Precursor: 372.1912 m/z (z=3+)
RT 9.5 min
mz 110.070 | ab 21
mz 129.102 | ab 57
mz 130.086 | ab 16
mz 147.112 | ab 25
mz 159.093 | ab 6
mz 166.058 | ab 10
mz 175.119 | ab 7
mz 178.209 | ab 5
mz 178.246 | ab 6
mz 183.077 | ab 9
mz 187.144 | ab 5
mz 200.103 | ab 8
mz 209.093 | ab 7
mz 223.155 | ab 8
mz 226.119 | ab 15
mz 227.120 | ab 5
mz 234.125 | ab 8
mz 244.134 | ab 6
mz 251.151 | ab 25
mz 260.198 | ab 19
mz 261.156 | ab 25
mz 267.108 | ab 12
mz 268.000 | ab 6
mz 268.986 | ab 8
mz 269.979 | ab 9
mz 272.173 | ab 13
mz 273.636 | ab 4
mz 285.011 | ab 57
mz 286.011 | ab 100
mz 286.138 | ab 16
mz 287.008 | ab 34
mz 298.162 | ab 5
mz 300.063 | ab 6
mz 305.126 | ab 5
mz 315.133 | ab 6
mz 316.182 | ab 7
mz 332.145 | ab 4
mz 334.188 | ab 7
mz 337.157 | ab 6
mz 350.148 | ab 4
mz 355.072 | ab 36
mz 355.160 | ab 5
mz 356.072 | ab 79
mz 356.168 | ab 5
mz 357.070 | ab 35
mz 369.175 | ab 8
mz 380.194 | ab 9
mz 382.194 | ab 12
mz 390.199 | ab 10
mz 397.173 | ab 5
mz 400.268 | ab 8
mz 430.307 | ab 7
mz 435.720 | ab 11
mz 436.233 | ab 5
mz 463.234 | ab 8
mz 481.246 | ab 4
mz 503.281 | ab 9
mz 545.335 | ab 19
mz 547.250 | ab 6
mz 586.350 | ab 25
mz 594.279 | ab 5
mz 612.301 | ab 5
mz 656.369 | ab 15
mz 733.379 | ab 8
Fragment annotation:
y1+ 147.112
y2+ 261.156
y3+ 390.199
y4+ 503.281
y6+ 733.379
y7++ 435.720
b3+ 382.194
y1-H2O+ 129.102
y1-NH3+ 130.086
y2-NH3+ 244.134
b2-H2O+ 227.120
b5-H2O+ 594.279
imm H 110.070
Top candidate: MLHETIENK
Confidence: very high, 99%
Elemental formula: C47H79N13O16S
Calculated monoisotopic mass: 1113.5488 Da
Bonds covered: 6 of 8
Order not fixed by the main ion series: M1-L2, E4-T5

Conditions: The sample was taken from Pyropia haitanensis. Sample conditions: material: thalli; treatment: desiccation to 5% relative water content. The protease used was trypsin. Measured on Orbitrap Fusion Lumos (HCD).